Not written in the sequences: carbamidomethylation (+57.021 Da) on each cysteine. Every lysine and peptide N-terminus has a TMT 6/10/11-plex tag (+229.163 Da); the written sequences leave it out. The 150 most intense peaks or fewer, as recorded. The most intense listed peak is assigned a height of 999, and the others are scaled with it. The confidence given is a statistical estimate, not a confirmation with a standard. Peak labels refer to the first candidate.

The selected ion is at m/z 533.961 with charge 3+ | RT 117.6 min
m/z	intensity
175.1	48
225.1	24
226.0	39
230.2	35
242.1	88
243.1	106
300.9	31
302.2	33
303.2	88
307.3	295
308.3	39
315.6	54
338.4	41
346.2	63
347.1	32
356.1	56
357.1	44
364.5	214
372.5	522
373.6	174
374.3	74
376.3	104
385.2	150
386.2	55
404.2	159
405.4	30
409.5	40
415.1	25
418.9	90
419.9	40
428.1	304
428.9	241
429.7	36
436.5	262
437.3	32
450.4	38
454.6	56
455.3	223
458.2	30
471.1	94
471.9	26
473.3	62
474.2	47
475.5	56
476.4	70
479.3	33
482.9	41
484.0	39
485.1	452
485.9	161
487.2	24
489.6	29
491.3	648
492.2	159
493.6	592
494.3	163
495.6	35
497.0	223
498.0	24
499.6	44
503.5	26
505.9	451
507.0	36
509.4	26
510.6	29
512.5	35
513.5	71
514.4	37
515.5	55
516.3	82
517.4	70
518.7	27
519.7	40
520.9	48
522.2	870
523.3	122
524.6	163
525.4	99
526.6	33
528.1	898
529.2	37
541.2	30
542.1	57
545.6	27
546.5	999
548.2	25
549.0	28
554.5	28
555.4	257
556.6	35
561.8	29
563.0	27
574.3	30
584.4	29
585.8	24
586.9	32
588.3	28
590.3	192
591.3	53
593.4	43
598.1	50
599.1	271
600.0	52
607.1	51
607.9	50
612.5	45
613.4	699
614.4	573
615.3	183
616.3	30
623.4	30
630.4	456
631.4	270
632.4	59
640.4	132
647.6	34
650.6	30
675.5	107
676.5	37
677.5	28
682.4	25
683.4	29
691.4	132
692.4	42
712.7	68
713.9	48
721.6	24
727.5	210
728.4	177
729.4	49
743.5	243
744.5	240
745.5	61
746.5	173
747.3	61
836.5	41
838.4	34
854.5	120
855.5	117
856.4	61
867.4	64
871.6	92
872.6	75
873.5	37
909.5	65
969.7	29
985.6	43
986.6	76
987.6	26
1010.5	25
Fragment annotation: 546.5 is b8-H2O++; 528.1 is precursor-H2O+++; 491.3 is y4; 505.9 is b7++; 428.1 is y7++; 599.1 is b9++; 555.4 is b8++; 455.3 is b6++; 590.3 is y5; 746.5 is b5; 404.2 is y3; 492.2 is y4 isotope; 640.4 is b10-H2O++; 691.4 is y6; 854.5 is y7; 675.5 is b4; 418.9 is y7-H2O++; 303.2 is y2; 909.5 is b6; 747.3 is b5 isotope; 591.3 is y5 isotope; 175.1 is y1; 692.4 is y6 isotope; 676.5 is b4 isotope; 405.4 is y3 isotope; 1010.5 is b7
ID: ALNFAYTVSTQR, probability 0.99
Intensity explained: 32%; Backbone bonds with an ion: 8 of 11; Protein match: Germinal-center associated nuclear protein (MCM3AP, O60318); Location: 884-895; Organism: Homo sapiens; Precursor neutral mass: 1598.861 Da

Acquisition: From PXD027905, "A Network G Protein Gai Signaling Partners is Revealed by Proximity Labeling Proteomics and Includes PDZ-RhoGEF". Sample species: Homo sapiens. Digested with trypsin. Fragmentation by CID; spectra measured on Orbitrap Fusion. The fragment scans are low resolution (about ±0.5 m/z).